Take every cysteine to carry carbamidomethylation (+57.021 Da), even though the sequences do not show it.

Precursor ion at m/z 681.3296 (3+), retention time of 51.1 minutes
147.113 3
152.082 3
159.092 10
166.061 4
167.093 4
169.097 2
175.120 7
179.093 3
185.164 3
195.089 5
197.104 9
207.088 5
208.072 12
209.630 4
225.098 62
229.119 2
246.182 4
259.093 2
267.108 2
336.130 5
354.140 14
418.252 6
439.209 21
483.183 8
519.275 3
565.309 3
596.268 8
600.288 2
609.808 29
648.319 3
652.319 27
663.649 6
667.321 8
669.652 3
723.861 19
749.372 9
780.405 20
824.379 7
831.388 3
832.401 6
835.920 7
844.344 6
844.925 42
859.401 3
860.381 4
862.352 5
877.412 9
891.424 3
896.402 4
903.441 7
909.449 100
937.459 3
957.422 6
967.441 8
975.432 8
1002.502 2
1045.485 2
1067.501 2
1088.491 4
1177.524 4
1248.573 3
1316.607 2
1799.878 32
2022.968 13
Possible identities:
- SHEEILDLLN(deam)SQEDSRR (99%)
Molecular formula: C83H136N26O34; Monoisotopic mass: 2040.9712 Da; Mass error: -2.1 ppm; Explained intensity: 74%; Bond coverage: 11 of 16; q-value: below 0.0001; Precursor neutral mass: 2040.967 Da
Labelled peaks: y1 at 175.12, a2 at 197.10, b2-H2O at 207.09, y3++ at 209.63, b2 at 225.10, internal-LD at 229.12, internal-EE at 259.09, internal-HE at 267.11, b3-H2O at 336.13, b3 at 354.14, y3 at 418.25, y7++ at 439.21, b4 at 483.18, b5 at 596.27, y10++ at 609.81, y16+++ at 652.32, y11++ at 667.32, y12++ at 723.86, y13++ at 780.41, b7 at 824.38, y14-H2O++ at 835.92, y14++ at 844.93, y7-H2O at 859.40, y7-NH3 at 860.38, y7 at 877.41, y15++ at 909.45, b8 at 937.46, y9-NH3 at 1088.49, y11-NH3 at 1316.61, y15-H2O at 1799.88

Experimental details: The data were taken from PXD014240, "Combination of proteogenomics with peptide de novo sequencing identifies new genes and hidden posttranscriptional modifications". The sample analysed here came from Sordaria macrospora. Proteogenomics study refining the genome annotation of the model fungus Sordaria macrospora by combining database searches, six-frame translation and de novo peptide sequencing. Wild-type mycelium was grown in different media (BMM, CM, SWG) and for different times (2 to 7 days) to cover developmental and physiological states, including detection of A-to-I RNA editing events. Sample details: strain: R19027 (wild type); genotype: wild type; genome: PRJNA391581; material: mycelium; time: 7 days; medium: BMM liquid medium; method: trypsin digestion, pH 8. Cleaved with trypsin.